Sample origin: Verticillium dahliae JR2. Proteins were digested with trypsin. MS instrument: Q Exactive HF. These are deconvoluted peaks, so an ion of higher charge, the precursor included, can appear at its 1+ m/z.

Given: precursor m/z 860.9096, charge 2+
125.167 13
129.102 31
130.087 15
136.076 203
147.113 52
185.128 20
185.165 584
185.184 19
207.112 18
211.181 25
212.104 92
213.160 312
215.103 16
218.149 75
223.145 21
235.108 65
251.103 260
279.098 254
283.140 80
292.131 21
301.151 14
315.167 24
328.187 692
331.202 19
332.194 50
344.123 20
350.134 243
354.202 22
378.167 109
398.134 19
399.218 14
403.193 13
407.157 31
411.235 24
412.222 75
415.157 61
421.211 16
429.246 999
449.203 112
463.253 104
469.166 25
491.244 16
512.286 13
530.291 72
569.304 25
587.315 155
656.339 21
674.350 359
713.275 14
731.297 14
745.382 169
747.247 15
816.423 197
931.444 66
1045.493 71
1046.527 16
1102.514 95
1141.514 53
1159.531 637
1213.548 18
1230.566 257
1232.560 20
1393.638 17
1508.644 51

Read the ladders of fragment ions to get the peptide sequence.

For precursor m/z 860.9096 and charge 2+: neutral mass 1719.805 Da.

y series, C-terminal end first, starting from the mass of water plus a proton (19.018):
y1 147.113: +128.095 = K
y2 218.149: +71.036 = A
y3 332.194: +114.045 = N
y4 429.246: +97.052 = P
y5 530.291: +101.045 = T
y6 587.315: +57.024 = G
y7 674.350: +87.035 = S
y8 745.382: +71.032 = A
y9 816.423: +71.041 = A
y10 931.444: +115.021 = D
y11 1045.493: +114.049 = N
y12 1102.514: +57.021 = G
y13 1159.531: +57.017 = G
y14 1230.566: +71.035 = A
y15 1393.638: +163.072 = Y
Going from the last y ion to the whole peptide (MH+): 327.17 = a gap (residues unknown)

The b ladder begins at 1.007 (a proton) and is read from the N-terminus:
b2 213.160: +212.153 = tentatively L/I + V, order unknown
b3 328.187: +115.027 = D
b4 491.244: +163.057 = Y

Sequence with mass gaps: [212.153 Da]DYAGGNDAASGTPNAK.

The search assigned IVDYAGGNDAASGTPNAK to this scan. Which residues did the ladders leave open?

IV accounts for the 212.153 gap (calc. 212.152).
Peptide mass: 1719.806 Da (calculated).

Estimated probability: 0.99
Ions assigned:
429.246 → y4
328.187 → b3
1159.531 → y13
185.165 → a2
674.350 → y7
213.160 → b2
251.103 → DY-CO internal
1230.566 → y14
279.098 → DY internal
350.134 → DYA internal
136.076 → Imm-Y
816.423 → y9
745.382 → y8
587.315 → y6
449.203 → VDYA internal
378.167 → VDY internal
463.253 → a4
1102.514 → y12
212.104 → PN internal
283.140 → PNA internal
218.149 → y2
412.222 → y4-NH3
530.291 → y5
1045.493 → y11
931.444 → y10
235.108 → YA internal
1141.514 → y13-H2O
147.113 → y1
1508.644 → y16
332.194 → y3
407.157 → DYAG internal
129.102 → y1-H2O
569.304 → y6-H2O
315.167 → y3-NH3
411.235 → y4-H2O
292.131 → YAG internal
656.339 → y7-H2O
344.123 → GGND internal
207.112 → YA-CO internal
1213.548 → y14-NH3
1393.638 → y15
491.244 → b4
215.103 → VD internal
130.087 → y1-NH3
512.286 → y5-H2O